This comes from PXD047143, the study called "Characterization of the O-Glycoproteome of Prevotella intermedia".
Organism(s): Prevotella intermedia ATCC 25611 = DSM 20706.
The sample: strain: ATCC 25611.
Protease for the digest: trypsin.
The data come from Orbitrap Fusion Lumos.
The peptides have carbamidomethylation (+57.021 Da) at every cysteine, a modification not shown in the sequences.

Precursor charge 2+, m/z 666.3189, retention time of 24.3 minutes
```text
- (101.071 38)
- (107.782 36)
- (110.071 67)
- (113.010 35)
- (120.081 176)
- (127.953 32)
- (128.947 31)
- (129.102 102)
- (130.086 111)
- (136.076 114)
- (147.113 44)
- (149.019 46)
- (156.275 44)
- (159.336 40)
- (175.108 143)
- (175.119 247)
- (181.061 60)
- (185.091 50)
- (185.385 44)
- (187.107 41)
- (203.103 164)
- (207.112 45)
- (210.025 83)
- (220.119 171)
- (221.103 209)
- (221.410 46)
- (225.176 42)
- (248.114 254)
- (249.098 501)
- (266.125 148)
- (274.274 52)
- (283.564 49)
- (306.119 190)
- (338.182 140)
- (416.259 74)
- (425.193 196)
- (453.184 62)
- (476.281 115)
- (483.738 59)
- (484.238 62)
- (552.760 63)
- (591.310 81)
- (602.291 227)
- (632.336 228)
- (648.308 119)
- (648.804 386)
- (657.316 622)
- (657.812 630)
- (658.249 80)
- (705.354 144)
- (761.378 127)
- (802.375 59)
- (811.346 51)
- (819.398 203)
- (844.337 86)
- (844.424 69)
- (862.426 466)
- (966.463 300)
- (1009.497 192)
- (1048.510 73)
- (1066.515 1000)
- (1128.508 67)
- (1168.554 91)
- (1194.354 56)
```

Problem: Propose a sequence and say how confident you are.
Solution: QHGFTESELQR (almost certain, 99%)

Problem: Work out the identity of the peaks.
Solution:
175.119 → y1
416.259 → y3
632.336 → y5
761.378 → y6
862.426 → y7
1009.497 → y8
1066.515 → y9
602.291 → y10(2+)
266.125 → b2
1048.510 → y9-18
248.114 → b2-18
249.098 → b2-17
306.119 → b3-17
453.184 → b4-17
101.071 → a1
657.316 → parent-18(2+)
657.812 → parent-17(2+)
110.071 → imm. H
120.081 → imm. F